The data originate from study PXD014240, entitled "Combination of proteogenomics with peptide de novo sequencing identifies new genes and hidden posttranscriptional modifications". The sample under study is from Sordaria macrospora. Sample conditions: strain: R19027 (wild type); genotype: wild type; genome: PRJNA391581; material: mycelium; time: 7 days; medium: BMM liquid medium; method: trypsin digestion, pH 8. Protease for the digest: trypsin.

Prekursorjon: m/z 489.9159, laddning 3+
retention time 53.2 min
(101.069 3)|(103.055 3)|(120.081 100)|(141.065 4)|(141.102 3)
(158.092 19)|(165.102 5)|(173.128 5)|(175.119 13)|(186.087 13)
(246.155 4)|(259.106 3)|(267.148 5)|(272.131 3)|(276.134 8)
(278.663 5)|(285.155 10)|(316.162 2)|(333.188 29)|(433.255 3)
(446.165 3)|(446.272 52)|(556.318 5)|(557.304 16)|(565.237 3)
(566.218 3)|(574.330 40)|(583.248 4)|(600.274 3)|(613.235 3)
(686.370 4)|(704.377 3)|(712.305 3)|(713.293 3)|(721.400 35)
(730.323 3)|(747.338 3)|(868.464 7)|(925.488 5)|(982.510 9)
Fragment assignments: 175.119 y1; 246.155 y2; 333.188 y3; 446.272 y4; 574.330 y5; 721.400 y6; 868.464 y7; 925.488 y8; 982.510 y9; 186.087 b2; 285.155 b3; 600.274 b7; 747.338 b8; 316.162 y3-NH3; 556.318 y5-H2O; 557.304 y5-NH3; 278.663 y5-H2O++; 704.377 y6-NH3; 267.148 b3-H2O; 583.248 b7-NH3; 158.092 a2; 259.106 internal-SNG; 276.134 internal-FQ; 101.069 imm. Q; 120.081 imm. F
Potential peptides:
* NAVSNGGFFQLSAR, probability 0.99
Chemical formula: C64H98N20O20; Theoretical neutral mass: 1466.7266 Da; Precursor error: -0.5 ppm; Bonds covered: 11 of 13; Protein match: Mannan endo-1,6-alpha-mannosidase (SMACR_01656, A0A8S8ZC70); Species: Sordaria macrospora; Observed mass: 1466.726 Da; Stretches of unproven order: N1-A2, S4-N5